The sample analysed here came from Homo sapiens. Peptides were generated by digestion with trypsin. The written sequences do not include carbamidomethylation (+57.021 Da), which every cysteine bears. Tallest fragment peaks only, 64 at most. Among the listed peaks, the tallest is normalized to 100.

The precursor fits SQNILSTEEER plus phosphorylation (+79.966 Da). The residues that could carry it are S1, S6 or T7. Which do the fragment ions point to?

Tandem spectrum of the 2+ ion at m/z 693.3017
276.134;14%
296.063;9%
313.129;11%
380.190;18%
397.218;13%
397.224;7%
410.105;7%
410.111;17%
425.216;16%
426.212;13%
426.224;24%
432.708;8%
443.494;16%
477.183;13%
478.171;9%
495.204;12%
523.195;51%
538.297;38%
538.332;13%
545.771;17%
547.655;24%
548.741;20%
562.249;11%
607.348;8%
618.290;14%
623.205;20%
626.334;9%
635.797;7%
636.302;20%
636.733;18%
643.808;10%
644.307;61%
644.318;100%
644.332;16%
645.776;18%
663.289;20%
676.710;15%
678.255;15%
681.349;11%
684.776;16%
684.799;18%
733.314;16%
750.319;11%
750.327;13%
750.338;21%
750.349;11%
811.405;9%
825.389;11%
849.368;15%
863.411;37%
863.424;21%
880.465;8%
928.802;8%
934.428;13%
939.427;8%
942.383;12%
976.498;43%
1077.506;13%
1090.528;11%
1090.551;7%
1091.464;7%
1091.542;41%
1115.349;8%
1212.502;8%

The site of modification is S1; the peptide is S[+79.9663]QNILSTEEER. A fit to b4 at 523.195, y7 at 863.411 and y8 at 976.498 is obtained with S1 and not with S6. Checked against b4 at 523.195, y7 at 863.411 and y8 at 976.498: S1 fits, no fit for T7.

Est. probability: 99%
Peaks accounted for: 296.063 (b2) | 410.105 (b3) | 425.216 (b4-H3PO4) | 523.195 (b4) | 538.297 (b5-H3PO4) | 545.771 (y9(2+)) | 562.249 (y4) | 644.307 (prec-H3PO4(2+)) | 663.289 (y5) | 684.799 (prec-NH3(2+)) | 733.314 (y6-NH3) | 750.327 (y6) | 863.411 (y7) | 976.498 (y8) | 1090.528 (y9)